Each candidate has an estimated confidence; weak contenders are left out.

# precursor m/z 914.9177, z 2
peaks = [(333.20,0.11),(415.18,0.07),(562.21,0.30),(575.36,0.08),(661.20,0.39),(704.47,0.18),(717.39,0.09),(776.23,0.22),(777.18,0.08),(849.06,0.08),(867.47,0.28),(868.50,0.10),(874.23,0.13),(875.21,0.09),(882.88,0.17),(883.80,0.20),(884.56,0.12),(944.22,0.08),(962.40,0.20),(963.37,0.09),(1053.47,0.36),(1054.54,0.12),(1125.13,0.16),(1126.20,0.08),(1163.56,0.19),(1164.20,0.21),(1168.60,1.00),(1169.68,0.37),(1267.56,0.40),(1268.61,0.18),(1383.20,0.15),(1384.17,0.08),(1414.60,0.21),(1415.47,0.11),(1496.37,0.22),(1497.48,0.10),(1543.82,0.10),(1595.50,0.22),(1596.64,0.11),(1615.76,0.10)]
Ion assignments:
333.20 y3 +VSK
575.36 y5 +EL
704.47 y6 +E
867.47 y7 +Y
1053.47 y8 +W
1168.60 y9 +D
1267.56 y10 +V
1414.60 y11 +M[Oxidation]
1543.82 y12 +E
415.18 b4
562.21 b5 +M[Oxidation]
661.20 b6 +V
776.23 b7 +D
962.40 b8 +W
1496.37 b12
1595.50 b13 +V
944.22 b8-H2O
777.18 b7 M+1
868.50 y7 M+1
963.37 b8 M+1
1054.54 y8 M+1
1169.68 y9 M+1
1268.61 y10 M+1
1415.47 y11 M+1
1497.48 b12 M+1
1596.64 b13 M+1
Putative peptide: [Delta:H(2)C(2)]-TSAEM[Oxidation]VDWYEELVSK
ID confidence: fairly high, 90%
Lower-ranked matches: none found
PTMs: an acetaldehyde adduct on the N-terminus and oxidation on M5; Backbone bonds with an ion: 10 of 14; From protein: Enolase (eno, P37869); Measured neutral mass: 1827.821 Da; Stretches of unproven order: T1-A3, E11-L12, S14-K15

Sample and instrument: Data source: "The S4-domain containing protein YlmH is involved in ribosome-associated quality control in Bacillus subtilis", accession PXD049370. Derived from Bacillus subtilis subsp. subtilis str. 168. Recorded for this sample: strain: 168; material: cells; medium: LB; extract: anti-FLAG affinity pull-down, in-gel tryptic digest. Protein digestion was performed with trypsin. Spectrometer: Q Exactive Plus. Fragment m/z values are accurate only to about 0.5.